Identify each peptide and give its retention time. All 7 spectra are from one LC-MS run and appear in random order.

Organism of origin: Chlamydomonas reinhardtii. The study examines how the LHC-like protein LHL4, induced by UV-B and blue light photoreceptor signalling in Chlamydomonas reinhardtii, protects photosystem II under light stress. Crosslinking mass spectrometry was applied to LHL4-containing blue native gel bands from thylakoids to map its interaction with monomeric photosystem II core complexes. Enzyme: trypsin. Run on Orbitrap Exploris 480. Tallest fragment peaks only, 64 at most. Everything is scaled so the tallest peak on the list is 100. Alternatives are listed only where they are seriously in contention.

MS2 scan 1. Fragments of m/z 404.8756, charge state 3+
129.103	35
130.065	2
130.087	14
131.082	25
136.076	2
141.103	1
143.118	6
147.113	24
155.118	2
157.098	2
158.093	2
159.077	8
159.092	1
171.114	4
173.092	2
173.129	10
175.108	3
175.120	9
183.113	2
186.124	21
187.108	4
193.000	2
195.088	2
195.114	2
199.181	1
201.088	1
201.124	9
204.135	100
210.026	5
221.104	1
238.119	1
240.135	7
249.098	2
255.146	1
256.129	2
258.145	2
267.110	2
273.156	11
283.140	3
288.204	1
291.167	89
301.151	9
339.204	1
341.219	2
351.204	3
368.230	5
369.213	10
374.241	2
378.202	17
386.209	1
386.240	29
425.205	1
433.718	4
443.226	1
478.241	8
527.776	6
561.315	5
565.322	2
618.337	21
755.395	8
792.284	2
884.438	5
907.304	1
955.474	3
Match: SAVAEHGSWLR (prob. 99%)
Assignments: 131.08 a2, 158.09 y1-NH3, 159.08 b2, 159.09 imm W, 175.12 y1, 240.14 b3-H2O, 258.15 b3, 288.20 y2, 378.20 y6++, 433.72 y7-H2O++, 478.24 y8++, 527.78 y9++, 561.32 y4, 618.34 y5, 755.40 y6, 884.44 y7, 955.47 y8
Eluted at 37.3 min

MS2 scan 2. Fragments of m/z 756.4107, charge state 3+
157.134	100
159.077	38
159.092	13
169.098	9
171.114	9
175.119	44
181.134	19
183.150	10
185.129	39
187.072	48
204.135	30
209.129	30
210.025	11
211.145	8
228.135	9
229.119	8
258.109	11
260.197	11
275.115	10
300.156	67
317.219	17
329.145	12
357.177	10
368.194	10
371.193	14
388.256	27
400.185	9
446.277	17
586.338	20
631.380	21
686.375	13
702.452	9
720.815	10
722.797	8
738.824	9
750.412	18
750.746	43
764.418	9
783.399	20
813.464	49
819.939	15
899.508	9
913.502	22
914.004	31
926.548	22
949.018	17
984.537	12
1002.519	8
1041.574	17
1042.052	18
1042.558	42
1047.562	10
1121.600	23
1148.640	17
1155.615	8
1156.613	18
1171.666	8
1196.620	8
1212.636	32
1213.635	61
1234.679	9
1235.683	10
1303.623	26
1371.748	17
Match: ALDAAGLQGVHLGGNYVSGVALGK (prob. 99%)
Assignments: 157.13 a2, 159.08 internal DA-CO, 171.11 internal GL, 185.13 b2, 187.07 internal DA, 204.14 y2, 228.14 internal LGG, 229.12 internal LD, 258.11 internal DAA, 300.16 b3, 317.22 y3, 371.19 b4, 388.26 y4, 631.38 y7, 686.38 y14++, 750.41 prec-H2O+++, 750.75 prec-H2O+++ M+1, 764.42 y16++, 819.94 y17-NH3++, 913.50 y19++, 914.00 y19++ M+1, 949.02 y20++, 984.54 y21++, 1042.05 y22++, 1042.56 y22++ M+1, 1121.60 y12, 1234.68 y13, 1235.68 y13 M+1, 1371.75 y14
Eluted at 83.1 min

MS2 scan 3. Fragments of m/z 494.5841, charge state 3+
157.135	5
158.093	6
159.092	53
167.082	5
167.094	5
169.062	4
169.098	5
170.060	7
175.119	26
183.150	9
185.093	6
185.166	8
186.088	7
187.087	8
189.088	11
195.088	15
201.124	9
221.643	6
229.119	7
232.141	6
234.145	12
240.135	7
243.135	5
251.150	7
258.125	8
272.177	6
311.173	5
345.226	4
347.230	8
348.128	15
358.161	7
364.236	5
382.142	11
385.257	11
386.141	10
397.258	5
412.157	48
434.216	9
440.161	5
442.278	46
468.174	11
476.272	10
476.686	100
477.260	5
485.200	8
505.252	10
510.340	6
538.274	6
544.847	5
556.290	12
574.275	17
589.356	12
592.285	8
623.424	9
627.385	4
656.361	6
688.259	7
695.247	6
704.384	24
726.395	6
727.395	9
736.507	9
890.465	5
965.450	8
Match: GHPAAASWDLELSK (prob. 99%)
Assignments: 159.09 imm W, 167.09 a2, 195.09 b2, 234.15 y2, 240.14 internal PAA, 311.17 internal PAAA, 347.23 y3, 358.16 internal DLE, 434.22 b5, 476.27 y4, 477.26 a6, 505.25 b6, 574.28 b7-H2O, 589.36 y5, 592.29 b7, 704.38 y6, 890.47 y7
Eluted at 59.8 min

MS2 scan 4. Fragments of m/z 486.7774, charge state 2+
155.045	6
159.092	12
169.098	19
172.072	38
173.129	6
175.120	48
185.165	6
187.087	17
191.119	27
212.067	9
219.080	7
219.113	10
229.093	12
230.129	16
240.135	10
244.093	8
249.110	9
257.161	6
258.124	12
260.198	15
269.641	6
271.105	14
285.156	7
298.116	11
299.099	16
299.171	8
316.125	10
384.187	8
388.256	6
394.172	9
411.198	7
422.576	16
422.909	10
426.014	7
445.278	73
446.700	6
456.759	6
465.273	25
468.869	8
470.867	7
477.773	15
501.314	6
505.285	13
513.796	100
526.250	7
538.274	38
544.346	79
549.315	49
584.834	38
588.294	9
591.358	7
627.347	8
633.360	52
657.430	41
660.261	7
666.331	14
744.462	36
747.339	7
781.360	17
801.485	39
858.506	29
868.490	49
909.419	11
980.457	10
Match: NGGSLVGGAIK (prob. 99%)
Assignments: 155.05 b2-NH3, 172.07 b2, 212.07 b3-NH3, 229.09 b3, 260.20 y2, 285.16 internal VGGA, 298.12 b4-H2O, 299.10 b4-NH3, 299.17 internal GGAI, 316.13 b4, 388.26 y4, 411.20 b5-H2O, 445.28 y5, 477.77 prec-H2O++, 544.35 y6, 657.43 y7, 744.46 y8, 801.49 y9, 858.51 y10
Probably co-isolated: AWM[Oxidation]AAQDQPHER [z=3] - 175.12 y1, 258.12 b2, 538.27 y4, 666.33 y5, 781.36 y6, 909.42 y7, 980.46 y8
Eluted at 37.6 min

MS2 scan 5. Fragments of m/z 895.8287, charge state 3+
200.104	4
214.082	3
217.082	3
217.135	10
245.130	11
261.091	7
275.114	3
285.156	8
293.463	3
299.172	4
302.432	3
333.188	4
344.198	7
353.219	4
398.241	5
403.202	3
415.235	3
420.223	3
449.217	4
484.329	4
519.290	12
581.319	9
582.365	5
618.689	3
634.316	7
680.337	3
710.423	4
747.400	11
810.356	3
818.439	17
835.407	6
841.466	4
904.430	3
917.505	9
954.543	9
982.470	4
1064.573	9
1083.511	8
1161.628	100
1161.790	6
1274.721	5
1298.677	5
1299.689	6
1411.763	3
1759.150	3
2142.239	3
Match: VGQIIAQMLSEQLIPFVALDVSSAR (prob. 99%)
Assignments: 200.10 internal AQ, 217.08 internal SE, 245.13 internal ML, 285.16 b3, 299.17 internal GQI, 333.19 y3, 344.20 internal PFV, 398.24 b4, 415.24 internal PFVA, 420.22 y4, 519.29 y5, 581.32 y11++, 582.37 b6, 634.32 y6, 710.42 b7, 747.40 y7, 818.44 y8, 841.47 b8, 917.51 y9, 954.54 b9, 1064.57 y10, 1161.63 y11, 1274.72 y12, 1298.68 b12, 1299.69 b12 M+1, 1411.76 b13
Eluted at 123.5 min

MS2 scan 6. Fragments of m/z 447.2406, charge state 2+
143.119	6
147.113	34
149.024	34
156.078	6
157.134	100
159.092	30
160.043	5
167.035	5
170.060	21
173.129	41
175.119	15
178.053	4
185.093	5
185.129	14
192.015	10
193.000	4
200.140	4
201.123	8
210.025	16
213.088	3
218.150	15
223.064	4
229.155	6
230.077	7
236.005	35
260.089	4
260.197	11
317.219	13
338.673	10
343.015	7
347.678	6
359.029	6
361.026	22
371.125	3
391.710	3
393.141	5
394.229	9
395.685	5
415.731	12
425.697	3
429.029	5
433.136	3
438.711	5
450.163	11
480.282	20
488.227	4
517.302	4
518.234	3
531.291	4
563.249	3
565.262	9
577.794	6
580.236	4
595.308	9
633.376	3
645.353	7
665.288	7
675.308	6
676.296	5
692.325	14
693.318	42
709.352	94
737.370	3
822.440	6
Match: AINDYGLK (prob. 99%)
Assignments: 147.11 y1, 157.13 a2, 185.13 b2, 260.20 y2, 317.22 y3, 393.14 internal NDY, 450.16 internal NDYG, 480.28 y4, 595.31 y5, 692.33 y6-NH3, 709.35 y6, 822.44 y7
Eluted at 36.7 min

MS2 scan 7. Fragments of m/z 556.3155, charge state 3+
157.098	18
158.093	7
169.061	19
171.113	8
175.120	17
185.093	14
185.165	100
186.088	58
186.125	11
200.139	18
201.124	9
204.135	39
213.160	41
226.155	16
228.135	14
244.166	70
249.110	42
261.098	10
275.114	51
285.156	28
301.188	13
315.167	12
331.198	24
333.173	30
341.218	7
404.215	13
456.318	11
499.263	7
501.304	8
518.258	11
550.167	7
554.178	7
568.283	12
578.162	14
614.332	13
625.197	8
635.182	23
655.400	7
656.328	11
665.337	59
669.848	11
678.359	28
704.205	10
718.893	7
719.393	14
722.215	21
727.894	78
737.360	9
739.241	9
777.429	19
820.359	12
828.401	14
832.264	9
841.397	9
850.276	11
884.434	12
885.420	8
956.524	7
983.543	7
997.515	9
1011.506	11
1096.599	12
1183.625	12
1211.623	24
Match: LVVQDRPMNIGLSPK (prob. 99%)
Assignments: 157.10 y3-H2O++, 185.17 a2, 213.16 b2, 226.16 y2-H2O, 244.17 y2, 285.16 internal NIG, 331.20 y3, 499.26 internal VQDR, 501.30 y5, 614.33 y11++, 669.85 y12-NH3++, 678.36 y12++, 718.89 y13-H2O++, 727.89 y13++, 777.43 y14++, 956.52 y9
Eluted at 62.9 min